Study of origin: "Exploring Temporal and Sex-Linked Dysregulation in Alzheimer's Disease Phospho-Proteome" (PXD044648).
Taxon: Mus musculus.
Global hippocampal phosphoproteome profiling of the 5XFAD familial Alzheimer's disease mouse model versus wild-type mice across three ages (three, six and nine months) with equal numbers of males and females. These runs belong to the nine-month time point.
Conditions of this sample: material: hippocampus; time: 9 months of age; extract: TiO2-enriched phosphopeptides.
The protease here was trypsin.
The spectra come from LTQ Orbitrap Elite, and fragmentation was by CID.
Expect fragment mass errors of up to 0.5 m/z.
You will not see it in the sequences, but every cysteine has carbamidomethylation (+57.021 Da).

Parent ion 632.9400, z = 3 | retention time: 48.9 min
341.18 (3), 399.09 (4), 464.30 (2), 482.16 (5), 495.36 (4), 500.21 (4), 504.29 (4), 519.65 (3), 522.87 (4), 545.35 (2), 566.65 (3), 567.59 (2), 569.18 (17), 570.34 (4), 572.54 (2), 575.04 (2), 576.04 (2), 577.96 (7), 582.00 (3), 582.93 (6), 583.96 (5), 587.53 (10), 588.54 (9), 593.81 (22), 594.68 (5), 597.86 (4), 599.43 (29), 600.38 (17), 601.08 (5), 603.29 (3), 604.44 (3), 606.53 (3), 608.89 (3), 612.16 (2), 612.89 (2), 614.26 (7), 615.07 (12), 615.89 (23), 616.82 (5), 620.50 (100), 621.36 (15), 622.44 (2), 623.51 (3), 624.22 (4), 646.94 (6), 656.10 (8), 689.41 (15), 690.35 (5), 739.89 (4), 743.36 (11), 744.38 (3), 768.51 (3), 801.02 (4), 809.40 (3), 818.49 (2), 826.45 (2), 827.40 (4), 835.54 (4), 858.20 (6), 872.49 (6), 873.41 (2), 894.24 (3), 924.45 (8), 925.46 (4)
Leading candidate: ES[+79.9663]PCRDSLESSPVEPK
Confidence in the match: probable, 95%
Could also be: n/a
Modifications: phosphorylation on S2 | Elemental formula: C74H122N21O33PS | Calculated mass: 1895.7972 Da | Precursor mass error: +0.5 ppm | Share of listed intensity explained: 14% | Backbone bonds with an ion: 3 of 15 | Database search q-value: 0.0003 | Protein match: Ankyrin-2 (Ank2, Q8C8R3) | Protein positions: 2421-2436 | Taxon: Mus musculus | Residues the ladder does not order: E1-L8, P12-K16
Annotation:
615.89  b11-98^2
569.18  y5
743.36  y7
872.49  y8
570.34  y5 M+1
744.38  y7 M+1
873.41  y8 M+1
464.30  b8-98^2